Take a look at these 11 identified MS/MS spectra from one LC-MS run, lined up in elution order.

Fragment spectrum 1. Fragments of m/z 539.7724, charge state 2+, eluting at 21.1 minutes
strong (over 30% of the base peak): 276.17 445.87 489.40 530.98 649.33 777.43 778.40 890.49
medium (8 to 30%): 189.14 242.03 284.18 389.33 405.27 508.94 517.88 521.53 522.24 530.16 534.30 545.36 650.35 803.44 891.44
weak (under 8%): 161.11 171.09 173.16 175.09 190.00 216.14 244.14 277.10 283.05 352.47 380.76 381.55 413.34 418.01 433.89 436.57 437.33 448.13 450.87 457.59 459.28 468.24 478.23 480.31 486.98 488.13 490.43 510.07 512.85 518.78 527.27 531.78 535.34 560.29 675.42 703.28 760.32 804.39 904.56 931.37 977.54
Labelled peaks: 175.09 y1; 276.17 y2; 405.27 y3; 534.30 y4; 649.33 y5; 777.43 y6; 389.33 y6++; 890.49 y7; 445.87 y7++; 977.54 y8; 489.40 y8++; 189.14 b2; 545.36 b5; 803.44 b7; 904.56 b8; 760.32 y6-NH3; 171.09 b2-H2O; 284.18 b3-H2O; 413.34 b4-NH3; 527.27 b5-H2O; 161.11 a2; 530.98 precursor-H2O++; 535.34 y4 13C; 650.35 y5 13C; 778.40 y6 13C; 804.39 b7 13C; 891.44 y7 13C
Candidates:
- TSLKDEETR - near certain, 99%
Monoisotopic mass: 1077.5302 Da | Neutral mass: 1077.530 Da | Residues whose order the peaks leave open: none

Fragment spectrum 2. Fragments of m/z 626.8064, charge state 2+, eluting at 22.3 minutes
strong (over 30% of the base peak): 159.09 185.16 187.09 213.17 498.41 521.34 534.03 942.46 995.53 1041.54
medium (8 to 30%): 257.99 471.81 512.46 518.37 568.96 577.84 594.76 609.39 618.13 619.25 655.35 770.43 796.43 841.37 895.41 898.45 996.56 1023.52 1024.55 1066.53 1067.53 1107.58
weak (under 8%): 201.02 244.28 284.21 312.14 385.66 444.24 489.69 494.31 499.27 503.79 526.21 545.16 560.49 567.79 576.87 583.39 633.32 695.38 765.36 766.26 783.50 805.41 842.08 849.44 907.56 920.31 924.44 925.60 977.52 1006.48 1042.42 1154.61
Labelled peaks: 526.21 y4; 655.35 y5; 783.50 y6; 898.45 y7; 995.53 y8; 498.41 y8++; 1066.53 y9; 534.03 y9++; 583.39 y10++; 187.09 b2; 765.36 y6-H2O; 977.52 y8-H2O; 159.09 a2; 618.13 precursor-H2O++; 996.56 y8 13C; 1067.53 y9 13C
Candidates:
- SVAPDKEYTDK - near certain, 99%
Monoisotopic mass: 1251.5983 Da | Neutral mass: 1251.598 Da | Residues whose order the peaks leave open: Y8-K11

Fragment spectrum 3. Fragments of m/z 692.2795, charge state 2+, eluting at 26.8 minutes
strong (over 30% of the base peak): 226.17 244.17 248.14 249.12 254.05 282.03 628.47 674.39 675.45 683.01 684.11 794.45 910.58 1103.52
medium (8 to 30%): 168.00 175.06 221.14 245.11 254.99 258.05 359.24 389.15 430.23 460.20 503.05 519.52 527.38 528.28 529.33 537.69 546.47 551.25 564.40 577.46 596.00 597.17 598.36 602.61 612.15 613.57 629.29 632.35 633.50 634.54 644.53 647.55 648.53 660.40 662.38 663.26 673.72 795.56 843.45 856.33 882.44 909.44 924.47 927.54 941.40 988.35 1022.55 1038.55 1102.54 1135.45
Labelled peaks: 528.28 y4; 988.35 y8; 1135.45 y9; 249.12 b2; 856.33 b7; 927.54 b8; 909.44 b8-H2O; 221.14 a2; 683.01 precursor-H2O++
Candidates:
- [Gln->pyro-Glu]-QHFSDEEAYM[Oxidation]K - very likely, 95%
Monoisotopic mass: 1382.5449 Da | Neutral mass: 1382.544 Da | Residues whose order the peaks leave open: Q1-H2, S4-E7, Y9-K11

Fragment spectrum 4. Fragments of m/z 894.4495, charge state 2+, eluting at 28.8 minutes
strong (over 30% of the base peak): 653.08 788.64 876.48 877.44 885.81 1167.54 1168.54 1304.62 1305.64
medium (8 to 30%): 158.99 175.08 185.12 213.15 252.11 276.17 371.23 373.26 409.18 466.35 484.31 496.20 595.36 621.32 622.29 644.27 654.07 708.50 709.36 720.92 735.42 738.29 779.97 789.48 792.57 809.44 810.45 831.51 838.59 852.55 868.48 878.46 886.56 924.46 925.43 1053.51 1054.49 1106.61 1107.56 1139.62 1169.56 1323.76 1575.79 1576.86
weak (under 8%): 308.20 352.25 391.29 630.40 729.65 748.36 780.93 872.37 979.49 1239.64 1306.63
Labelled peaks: 175.08 y1; 595.36 y4; 708.50 y5; 809.44 y6; 924.46 y7; 1053.51 y8; 1167.54 y9; 1304.62 y10; 653.08 y10++; 1575.79 y13; 788.64 y13++; 213.15 b2; 371.23 b4; 484.31 b5; 621.32 b6; 735.42 b7; 979.49 b9; 185.12 a2; 466.35 b5-H2O or y3; 885.81 precursor-H2O++; 810.45 y6 13C; 925.43 y7 13C; 1054.49 y8 13C; 1168.54 y9 13C; 1305.64 y10 13C
Candidates:
- LVTGIHNEDTIEQYR - near certain, 99%
Monoisotopic mass: 1786.8850 Da | Neutral mass: 1786.884 Da | Residues whose order the peaks leave open: L1-V2, T3-G4, E12-Y14

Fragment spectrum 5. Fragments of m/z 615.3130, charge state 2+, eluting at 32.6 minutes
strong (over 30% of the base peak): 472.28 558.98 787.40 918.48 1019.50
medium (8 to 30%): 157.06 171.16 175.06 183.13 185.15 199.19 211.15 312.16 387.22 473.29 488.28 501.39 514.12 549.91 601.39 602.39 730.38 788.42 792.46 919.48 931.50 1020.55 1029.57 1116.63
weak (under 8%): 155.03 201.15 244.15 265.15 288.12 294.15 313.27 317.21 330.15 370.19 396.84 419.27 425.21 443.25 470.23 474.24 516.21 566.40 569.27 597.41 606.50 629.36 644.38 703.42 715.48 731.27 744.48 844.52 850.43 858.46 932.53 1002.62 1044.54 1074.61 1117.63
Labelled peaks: 175.06 y1; 387.22 y3; 488.28 y4; 601.39 y5; 730.38 y6; 787.40 y7; 918.48 y8; 1019.50 y9; 1116.63 y10; 558.98 y10++; 211.15 b2; 312.16 b3; 443.25 b4; 629.36 b6; 157.06 y1-H2O; 370.19 y3-NH3; 470.23 y4-H2O; 501.39 y9-H2O++; 549.91 y10-H2O++; 294.15 b3-H2O; 425.21 b4-H2O; 183.13 a2; 472.28 a5; 606.50 precursor-H2O++; 602.39 y5 13C; 731.27 y6 13C; 788.42 y7 13C; 919.48 y8 13C; 1020.55 y9 13C; 1117.63 y10 13C
Candidates:
- LPTMGELTPDR - near certain, 99%
Monoisotopic mass: 1228.6122 Da | Neutral mass: 1228.611 Da | Residues whose order the peaks leave open: P9-D10

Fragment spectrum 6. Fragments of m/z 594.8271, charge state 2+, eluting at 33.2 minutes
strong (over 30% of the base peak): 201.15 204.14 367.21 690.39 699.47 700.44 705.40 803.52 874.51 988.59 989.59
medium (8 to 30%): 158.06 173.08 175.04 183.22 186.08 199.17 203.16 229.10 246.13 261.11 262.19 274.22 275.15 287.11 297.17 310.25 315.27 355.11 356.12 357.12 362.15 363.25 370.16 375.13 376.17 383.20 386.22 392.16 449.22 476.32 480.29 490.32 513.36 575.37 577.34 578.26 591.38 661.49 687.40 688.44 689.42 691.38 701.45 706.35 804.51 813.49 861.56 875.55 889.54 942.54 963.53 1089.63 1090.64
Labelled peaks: 262.19 y2; 363.25 y3; 476.32 y4; 575.37 y5; 690.39 y6; 803.52 y7; 874.51 y8; 988.59 y9; 1089.63 y10; 201.15 b2; 315.27 b3; 386.22 b4; 183.22 b2-H2O; 297.17 b3-H2O; 173.08 a2; 691.38 y6 13C; 804.51 y7 13C; 875.55 y8 13C; 989.59 y9 13C; 1090.64 y10 13C
Candidates:
- VTNAIDVLTDK - near certain, 99%
Monoisotopic mass: 1187.6398 Da | Neutral mass: 1187.640 Da | Residues whose order the peaks leave open: D10-K11

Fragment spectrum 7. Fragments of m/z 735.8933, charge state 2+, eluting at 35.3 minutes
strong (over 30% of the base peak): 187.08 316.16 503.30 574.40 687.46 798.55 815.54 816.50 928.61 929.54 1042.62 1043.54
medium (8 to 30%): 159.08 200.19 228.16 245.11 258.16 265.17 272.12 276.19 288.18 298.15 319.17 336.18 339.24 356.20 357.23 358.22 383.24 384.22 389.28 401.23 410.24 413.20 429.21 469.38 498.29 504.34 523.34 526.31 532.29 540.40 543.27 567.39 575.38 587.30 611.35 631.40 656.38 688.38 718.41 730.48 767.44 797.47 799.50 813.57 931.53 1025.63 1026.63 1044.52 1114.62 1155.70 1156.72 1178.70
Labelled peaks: 276.19 y2; 389.28 y3; 503.30 y4; 574.40 y5; 687.46 y6; 815.54 y7; 928.61 y8; 1042.62 y9; 1155.70 y10; 187.08 b2; 316.16 b3; 429.21 b4; 543.27 b5; 656.38 b6; 258.16 y2-H2O; 797.47 y7-H2O; 1025.63 y9-NH3; 298.15 b3-H2O; 526.31 b5-NH3; 767.44 b7-NH3; 1178.70 b11-NH3; 159.08 a2; 288.18 a3; 401.23 a4; 504.34 y4 13C; 575.38 y5 13C; 688.38 y6 13C; 816.50 y7 13C; 929.54 y8 13C; 1043.54 y9 13C; 1156.72 y10 13C
Candidates:
- ADELNIQLANIEK - near certain, 99%
Monoisotopic mass: 1469.7726 Da | Neutral mass: 1469.772 Da | Residues whose order the peaks leave open: A1-D2, E12-K13

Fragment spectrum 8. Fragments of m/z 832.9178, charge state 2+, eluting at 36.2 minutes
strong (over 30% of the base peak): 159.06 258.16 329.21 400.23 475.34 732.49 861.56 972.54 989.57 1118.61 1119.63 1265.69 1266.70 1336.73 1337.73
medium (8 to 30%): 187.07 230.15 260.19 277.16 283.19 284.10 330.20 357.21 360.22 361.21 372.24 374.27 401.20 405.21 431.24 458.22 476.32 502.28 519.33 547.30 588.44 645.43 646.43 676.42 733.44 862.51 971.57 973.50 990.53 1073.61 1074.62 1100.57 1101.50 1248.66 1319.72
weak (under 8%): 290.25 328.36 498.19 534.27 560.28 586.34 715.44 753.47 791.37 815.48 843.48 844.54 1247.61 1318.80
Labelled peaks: 260.19 y2; 374.27 y3; 475.34 y4; 588.44 y5; 645.43 y6; 732.49 y7; 861.56 y8; 431.24 y8++; 989.57 y9; 1118.61 y10; 1265.69 y11; 1336.73 y12; 329.21 b3; 400.23 b4; 547.30 b5; 676.42 b6; 357.21 y3-NH3; 458.22 y4-NH3; 715.44 y7-NH3; 843.48 y8-H2O; 971.57 y9-H2O; 972.54 y9-NH3; 1100.57 y10-H2O; 1247.61 y11-H2O; 1248.66 y11-NH3; 1318.80 y12-H2O; 1319.72 y12-NH3; 372.24 a4; 519.33 a5; 159.06 imm. W; 401.20 b4 13C; 476.32 y4 13C; 646.43 y6 13C; 733.44 y7 13C; 862.51 y8 13C; 973.50 y9-NH3 13C; 990.53 y9 13C; 1101.50 y10-H2O 13C; 1119.63 y10 13C; 1266.70 y11 13C; 1337.73 y12 13C
Candidates:
- AAWAFEQESGLTNLK - near certain, 99%
Monoisotopic mass: 1663.8206 Da | Neutral mass: 1663.821 Da | Residues whose order the peaks leave open: A1-W3, L14-K15

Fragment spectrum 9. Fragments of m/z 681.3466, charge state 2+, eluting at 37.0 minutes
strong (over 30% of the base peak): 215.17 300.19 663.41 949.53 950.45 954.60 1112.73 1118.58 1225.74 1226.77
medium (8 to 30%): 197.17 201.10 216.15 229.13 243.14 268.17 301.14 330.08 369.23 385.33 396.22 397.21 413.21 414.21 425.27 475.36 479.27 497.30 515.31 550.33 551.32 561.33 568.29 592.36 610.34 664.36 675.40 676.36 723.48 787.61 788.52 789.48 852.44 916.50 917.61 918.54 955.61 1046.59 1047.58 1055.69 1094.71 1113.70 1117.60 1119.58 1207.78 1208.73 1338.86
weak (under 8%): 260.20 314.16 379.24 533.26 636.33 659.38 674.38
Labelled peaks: 592.36 y5; 723.48 y6; 852.44 y7; 949.53 y8; 475.36 y8++; 229.13 b2; 300.19 b3; 413.21 b4; 201.10 a2; 385.33 a4; 950.45 y8 13C
Candidates:
- LDALPEMAAQFR - near certain, 98%
Monoisotopic mass: 1360.6809 Da | Neutral mass: 1360.679 Da | Residues whose order the peaks leave open: L1-D2, A8-R12

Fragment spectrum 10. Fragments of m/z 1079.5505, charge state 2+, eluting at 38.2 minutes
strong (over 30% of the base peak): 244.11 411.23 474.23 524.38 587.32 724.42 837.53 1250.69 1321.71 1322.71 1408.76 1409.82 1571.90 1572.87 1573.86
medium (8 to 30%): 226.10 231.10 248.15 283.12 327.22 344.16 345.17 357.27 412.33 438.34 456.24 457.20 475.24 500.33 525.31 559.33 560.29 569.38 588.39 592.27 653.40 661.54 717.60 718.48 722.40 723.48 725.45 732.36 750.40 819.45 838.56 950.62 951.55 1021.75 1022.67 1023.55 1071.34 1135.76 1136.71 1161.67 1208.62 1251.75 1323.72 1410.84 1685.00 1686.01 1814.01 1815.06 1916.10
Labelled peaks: 248.15 y2; 411.23 y3; 524.38 y4; 653.40 y5; 724.42 y6; 837.53 y7; 950.62 y8; 1021.75 y9; 1135.76 y10; 1250.69 y11; 1321.71 y12; 1408.76 y13; 1571.90 y14; 1685.00 y15; 1814.01 y16; 244.11 b2; 345.17 b3; 474.23 b4; 587.32 b5; 750.40 b6; 1023.55 b9; 1208.62 b11; 231.10 y2-NH3; 226.10 b2-H2O; 327.22 b3-H2O; 456.24 b4-H2O; 732.36 b6-H2O; 559.33 a5; 722.40 a6; 569.38 b5-H2O or b10++; 661.54 y12++ or b12++; 819.45 b7-H2O or y7-H2O; 412.33 y3 13C; 475.24 b4 13C; 525.31 y4 13C; 588.39 b5 13C; 725.45 y6 13C; 838.56 y7 13C; 951.55 y8 13C; 1022.67 y9 13C; 1136.71 y10 13C; 1251.75 y11 13C; 1322.71 y12 13C; 1409.82 y13 13C; 1572.87 y14 13C; 1686.01 y15 13C; 1815.06 y16 13C
Candidates:
- DKTEIYSADNALIAELYTK - near certain, 99%
Monoisotopic mass: 2157.0841 Da | Neutral mass: 2157.086 Da | Residues whose order the peaks leave open: D1-K2, T18-K19

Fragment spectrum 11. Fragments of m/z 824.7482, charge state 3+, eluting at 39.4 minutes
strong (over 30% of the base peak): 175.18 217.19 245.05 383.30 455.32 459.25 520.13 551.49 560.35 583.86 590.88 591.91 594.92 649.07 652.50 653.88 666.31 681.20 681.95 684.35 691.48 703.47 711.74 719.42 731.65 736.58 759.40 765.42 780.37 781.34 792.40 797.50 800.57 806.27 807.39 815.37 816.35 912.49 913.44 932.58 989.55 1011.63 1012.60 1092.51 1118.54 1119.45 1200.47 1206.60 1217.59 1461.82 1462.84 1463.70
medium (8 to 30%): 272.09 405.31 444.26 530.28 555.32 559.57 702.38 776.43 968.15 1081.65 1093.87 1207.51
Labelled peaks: 405.31 y3; 703.47 y6; 932.58 y8; 1118.54 y10; 1217.59 y11; 1461.82 y13; 731.65 y13++; 1081.65 y19++; 765.42 b7; 1011.63 b9; 1119.45 y10 13C; 1462.84 y13 13C
Candidates:
- VPNPELDFVPFVDANDIGKEEK - very likely, 90%
Monoisotopic mass: 2471.2220 Da | Neutral mass: 2471.223 Da | Residues whose order the peaks leave open: V1-N3, P4-D7, F8-V9, P10-F11, D13-A14, N15-D16, I17-K19, E20-K22

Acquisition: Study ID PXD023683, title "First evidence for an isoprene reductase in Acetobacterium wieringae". The proteins were cleaved with trypsin. The spectra come from Orbitrap Fusion Lumos, and fragmentation was by HCD. Expect fragment mass errors of up to 0.5 m/z.